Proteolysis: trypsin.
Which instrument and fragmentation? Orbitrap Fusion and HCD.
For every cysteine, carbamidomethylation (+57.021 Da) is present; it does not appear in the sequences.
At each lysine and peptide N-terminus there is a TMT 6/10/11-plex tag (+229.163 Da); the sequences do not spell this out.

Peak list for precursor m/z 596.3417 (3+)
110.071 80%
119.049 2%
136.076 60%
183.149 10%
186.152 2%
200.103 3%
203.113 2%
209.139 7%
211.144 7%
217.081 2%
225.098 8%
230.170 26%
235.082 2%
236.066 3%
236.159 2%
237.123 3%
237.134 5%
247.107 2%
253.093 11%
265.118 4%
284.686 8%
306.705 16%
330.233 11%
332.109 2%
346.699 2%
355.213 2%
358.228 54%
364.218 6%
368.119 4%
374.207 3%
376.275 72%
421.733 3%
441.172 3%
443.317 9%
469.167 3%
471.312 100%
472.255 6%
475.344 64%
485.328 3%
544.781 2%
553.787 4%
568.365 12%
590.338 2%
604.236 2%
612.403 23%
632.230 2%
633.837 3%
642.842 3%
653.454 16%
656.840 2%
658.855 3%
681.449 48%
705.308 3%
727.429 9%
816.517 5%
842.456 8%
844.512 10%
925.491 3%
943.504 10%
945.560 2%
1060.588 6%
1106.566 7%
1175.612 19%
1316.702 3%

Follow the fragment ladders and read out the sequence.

Neutral mass 1786.003 Da (precursor m/z 596.3417, 3+).

With water plus a proton (19.018) as the starting point, the y ladder from the C-terminus reads:
y1 376.275: +357.257 = K(+229.16)
y2 475.344: +99.069 = V
y3 612.403: +137.059 = H
y4 727.429: +115.026 = D
y5 842.456: +115.027 = D
y6 943.504: +101.048 = T
y7 1106.566: +163.062 = Y
y9 1316.702: +210.136 = tentatively L/I + P, order unknown
The last y ion falls 470.31 short of MH+, which corresponds to tentatively L/I + Q, after taking off the terminal +229.16, order unknown

b series read N-terminus first; origin at a proton (1.007):
b1 358.228: +357.221 = Q with the terminal +229.16
b2 471.312: +113.084 = L/I
b3 568.365: +97.053 = P
b4 681.449: +113.084 = L/I
b5 844.512: +163.063 = Y
b6 945.560: +101.048 = T
b7 1060.588: +115.028 = D
b8 1175.612: +115.024 = D
Subtracting water and the last b ion from MH+: 593.39 = an unresolved gap

The sequence assigned to this spectrum is QLPIYTDDHVK, and its computed mass is 1786.003 Da. The masses do not tell L from I, so that choice is not read from the ladders.

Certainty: near certain
Annotation:
471.312: b2
110.071: imm(H)
376.275: y1
475.344: y2
136.076: imm(Y)
358.228: b1
681.449: b4
230.170: whole tag
612.403: y3
1175.612: b8
653.454: a4
306.705: y3++
568.365: b3
253.093: int(DH)
330.233: a1
844.512: b5
183.149: int(LP-CO)
943.504: y6
443.317: a2
727.429: y4
225.098: int(DH-CO)
842.456: y5
209.139: int(HV-CO)
1106.566: y7
211.144: int(LP)
364.218: y4++
1060.588: b7
472.255: y6++
816.517: a5
237.134: int(HV)
368.119: int(DDH)
553.787: y7++
265.118: int(YT)
658.855: y9++
1316.702: y9
469.167: int(TDDH)
421.733: y5++
374.207: int(PIY)
705.308: int(PIYTDD)
237.123: int(YT-CO)
925.491: y6-H2O
355.213: y4-H2O++
656.840: b9++
590.338: parent-H2O+++
332.109: int(TDD)
945.560: b6
544.781: y7-H2O++
247.107: int(YT-H2O)
217.081: int(TD)